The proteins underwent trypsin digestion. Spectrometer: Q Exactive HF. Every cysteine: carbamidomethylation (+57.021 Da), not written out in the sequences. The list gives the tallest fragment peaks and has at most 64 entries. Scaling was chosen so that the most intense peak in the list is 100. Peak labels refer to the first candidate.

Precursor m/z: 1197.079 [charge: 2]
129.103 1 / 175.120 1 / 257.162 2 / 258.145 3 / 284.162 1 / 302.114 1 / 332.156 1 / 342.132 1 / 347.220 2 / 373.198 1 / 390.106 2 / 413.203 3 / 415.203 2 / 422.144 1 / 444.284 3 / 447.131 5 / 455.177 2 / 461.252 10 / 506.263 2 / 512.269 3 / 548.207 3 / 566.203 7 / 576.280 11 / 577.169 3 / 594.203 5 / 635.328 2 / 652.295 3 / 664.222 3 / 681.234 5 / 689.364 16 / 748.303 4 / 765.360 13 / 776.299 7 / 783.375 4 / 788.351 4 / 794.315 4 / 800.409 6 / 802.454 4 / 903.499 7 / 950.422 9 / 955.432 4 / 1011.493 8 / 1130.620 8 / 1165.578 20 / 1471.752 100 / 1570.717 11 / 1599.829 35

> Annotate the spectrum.
461.252 y3 +WQK, 576.280 y4 +D, 689.364 y5 +L, 802.454 y6 +I, 903.499 y7 +T, 1130.620 y9 +VQ, 1471.752 y12 +PED, 1599.829 y13 +K, 800.409 y13++, 390.106 b3 +NCD, 447.131 b4 +G, 594.203 b5 +F, 681.234 b6 +S, 794.315 b7 +I, 129.103 y1-H2O, 257.162 y2-H2O, 258.145 y2-NH3, 577.169 b5-NH3, 776.299 b7-H2O, 566.203 a5, 302.114 int. DW, 342.132 int. PED

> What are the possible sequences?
{"NCDGFSIKPEDVQTILDWQK": 0.99}

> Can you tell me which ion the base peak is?
What appears at m/z 1471.752 is y12, namely the last 12 residues (PEDVQTILDWQK), charge 1+.

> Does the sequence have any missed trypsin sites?
None were missed.